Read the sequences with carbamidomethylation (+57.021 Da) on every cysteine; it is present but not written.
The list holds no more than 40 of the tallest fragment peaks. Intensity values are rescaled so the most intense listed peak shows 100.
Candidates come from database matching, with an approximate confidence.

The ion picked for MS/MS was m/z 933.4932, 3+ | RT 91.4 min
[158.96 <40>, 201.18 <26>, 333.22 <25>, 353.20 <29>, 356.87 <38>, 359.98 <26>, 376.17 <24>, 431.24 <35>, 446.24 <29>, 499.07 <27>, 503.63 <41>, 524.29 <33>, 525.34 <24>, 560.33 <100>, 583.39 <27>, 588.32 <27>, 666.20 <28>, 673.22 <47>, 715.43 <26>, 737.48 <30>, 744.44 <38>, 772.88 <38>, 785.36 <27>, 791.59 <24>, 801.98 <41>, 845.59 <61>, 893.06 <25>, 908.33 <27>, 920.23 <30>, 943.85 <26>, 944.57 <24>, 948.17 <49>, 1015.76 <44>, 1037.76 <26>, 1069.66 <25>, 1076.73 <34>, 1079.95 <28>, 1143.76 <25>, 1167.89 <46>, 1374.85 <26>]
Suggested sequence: ATEEISGQIAQIQGATGQAVTAIGGITGR [probable, 90%]
Calculated monoisotopic mass: 2797.4570 Da | Intensity explained: 37% | Backbone bonds with an ion: 12 of 28 | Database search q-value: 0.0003 | Source protein: Methyl-accepting chemotaxis receptor/sensory transducer (TK0001_0150, A0A2N9AHU0) | Position in protein: 449-477 | Organism: Methylorubrum extorquens | Precursor neutral mass: 2797.458 Da | Order not fixed by the main ion series: A1-E4, I5-Q13, G14-G17, T27-R29
Fragment annotation: 560.33: y6, 845.59: y9, 673.22: y7, 1015.76: y11, 503.63: y5, 744.44: y8, 431.24: b4, 446.24: y4, 715.43: y16(2+), 333.22: y3, 1143.76: y12, 944.57: y10

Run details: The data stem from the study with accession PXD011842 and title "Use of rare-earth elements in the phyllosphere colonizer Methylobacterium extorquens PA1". Sampled organism(s): Methylorubrum extorquens PA1. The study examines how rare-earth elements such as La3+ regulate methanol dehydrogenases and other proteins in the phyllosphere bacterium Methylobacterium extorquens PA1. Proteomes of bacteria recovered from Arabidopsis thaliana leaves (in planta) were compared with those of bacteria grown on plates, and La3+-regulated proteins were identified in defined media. Sample details: strain: PA1; material: bacterial cells. Protease for the digest: trypsin. These are HCD spectra acquired on Orbitrap Fusion. The fragment scans are low resolution (about ±0.5 m/z).